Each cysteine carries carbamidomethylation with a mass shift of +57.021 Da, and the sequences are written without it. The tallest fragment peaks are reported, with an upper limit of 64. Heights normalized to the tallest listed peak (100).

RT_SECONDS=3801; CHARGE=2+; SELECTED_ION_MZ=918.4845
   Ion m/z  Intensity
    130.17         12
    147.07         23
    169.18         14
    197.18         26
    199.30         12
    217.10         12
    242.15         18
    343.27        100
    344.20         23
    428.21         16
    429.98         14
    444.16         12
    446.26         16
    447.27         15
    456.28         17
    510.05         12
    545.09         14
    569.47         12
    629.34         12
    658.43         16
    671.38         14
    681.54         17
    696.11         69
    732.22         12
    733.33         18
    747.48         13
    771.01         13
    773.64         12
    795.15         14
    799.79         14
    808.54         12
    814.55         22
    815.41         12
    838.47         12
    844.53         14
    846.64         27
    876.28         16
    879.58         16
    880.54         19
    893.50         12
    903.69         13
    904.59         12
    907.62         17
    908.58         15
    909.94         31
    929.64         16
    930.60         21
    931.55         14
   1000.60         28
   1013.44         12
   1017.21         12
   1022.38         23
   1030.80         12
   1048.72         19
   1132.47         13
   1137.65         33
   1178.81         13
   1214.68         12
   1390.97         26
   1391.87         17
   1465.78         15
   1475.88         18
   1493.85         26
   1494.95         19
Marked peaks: 130.17: y1-NH3+, 147.07: y1+, 343.27: y3+, 428.21: b5-H2O+, 446.26: b5+, 456.28: y4+, 569.47: y11++, 658.43: y6+, 671.38: a8+, 696.11: y14++, 814.55: y8+, 815.41: y8+ isotope, 846.64: y17++, 907.62: b10+, 909.94: precursor-H2O++, 929.64: y9+, 1000.60: y10+, 1022.38: b11+, 1137.65: y11+, 1390.97: y14+, 1391.87: y14+ isotope, 1475.88: b16-H2O+, 1493.85: b16+, 1494.95: b16+ isotope
Best hit: GSGPFPGVHAN(deam)GVTTLPVK, high, 98%
Modified residues: deamidation on N11
Calculated monoisotopic mass: 1834.9577 Da
Precursor mass error: -1.8 ppm
Intensity explained: 51%
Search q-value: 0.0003
Protein match: Uncharacterized protein (TGME49_292950, A0A125YMU5)
Residues: 1106-1124
Taxon: Toxoplasma gondii

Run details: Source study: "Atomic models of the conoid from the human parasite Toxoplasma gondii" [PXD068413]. The sample originates from Toxoplasma gondii. The peptides result from digestion with trypsin. Run on Orbitrap Eclipse. Fragment m/z values are accurate only to about 0.5.